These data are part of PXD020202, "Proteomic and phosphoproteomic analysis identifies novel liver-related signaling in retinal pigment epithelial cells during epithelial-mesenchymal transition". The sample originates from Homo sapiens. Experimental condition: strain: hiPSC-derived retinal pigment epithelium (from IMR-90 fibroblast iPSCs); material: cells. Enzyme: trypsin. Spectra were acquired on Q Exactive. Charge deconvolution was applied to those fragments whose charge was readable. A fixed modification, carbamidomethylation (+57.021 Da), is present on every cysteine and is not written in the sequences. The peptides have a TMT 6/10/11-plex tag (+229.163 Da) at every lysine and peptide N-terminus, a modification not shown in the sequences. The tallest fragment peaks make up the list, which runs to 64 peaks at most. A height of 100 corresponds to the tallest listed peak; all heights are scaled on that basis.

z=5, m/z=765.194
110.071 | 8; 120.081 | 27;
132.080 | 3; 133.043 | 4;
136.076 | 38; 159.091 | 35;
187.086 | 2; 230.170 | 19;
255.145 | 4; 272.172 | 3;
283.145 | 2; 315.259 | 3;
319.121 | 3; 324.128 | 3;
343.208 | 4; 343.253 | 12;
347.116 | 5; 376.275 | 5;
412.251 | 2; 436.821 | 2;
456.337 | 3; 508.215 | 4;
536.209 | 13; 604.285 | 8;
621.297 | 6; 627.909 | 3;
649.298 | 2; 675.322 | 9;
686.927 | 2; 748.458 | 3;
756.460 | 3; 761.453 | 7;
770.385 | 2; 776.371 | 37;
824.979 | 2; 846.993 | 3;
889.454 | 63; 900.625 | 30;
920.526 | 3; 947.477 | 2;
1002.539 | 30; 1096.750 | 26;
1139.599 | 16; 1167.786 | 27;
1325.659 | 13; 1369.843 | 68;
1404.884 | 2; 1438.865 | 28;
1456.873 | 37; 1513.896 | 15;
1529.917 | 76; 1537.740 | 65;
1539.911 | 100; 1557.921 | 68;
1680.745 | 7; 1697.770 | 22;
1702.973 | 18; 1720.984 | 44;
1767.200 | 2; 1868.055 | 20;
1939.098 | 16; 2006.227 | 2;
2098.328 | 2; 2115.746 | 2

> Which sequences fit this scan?
LISKPVASDSTYFAWCPDGEHILTATCAPR, near certain

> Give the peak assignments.
272.172  y2
343.208  y3
604.285  y5
675.322  y6
776.371  y7
889.454  y8
1002.539  y9
1139.599  y10
1325.659  y12
1537.740  y14
1697.770  y15
343.253  b1
456.337  b2
900.625  b4
1096.750  b6
1167.786  b7
627.909  b8^2
1369.843  b9
1456.873  b10
1557.921  b11
1720.984  b12
1868.055  b13
1939.098  b14
255.145  y2-17
1680.745  y15-17
1438.865  b10-18
1539.911  b11-18
1702.973  b12-18
315.259  a1
1529.917  a11
319.121  int(WC-28)
324.128  int(GEH)
347.116  int(WC)
536.209  int(PDGEH)
110.071  immonium H
120.081  immonium F
133.043  immonium C(cam)
136.076  immonium Y
159.091  immonium W
230.170  tag ion

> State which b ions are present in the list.
b1, b2, b4, b6, b7, b8, b9, b10, b11, b12, b13 and b14.

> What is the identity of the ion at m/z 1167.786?
m/z: 1167.786 | Ion: b7 | Description: the first 7 residues (LISKPVA), charge 1+

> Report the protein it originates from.
Eukaryotic translation initiation factor 2A (EIF2A, Q9BY44), residues 351 to 380.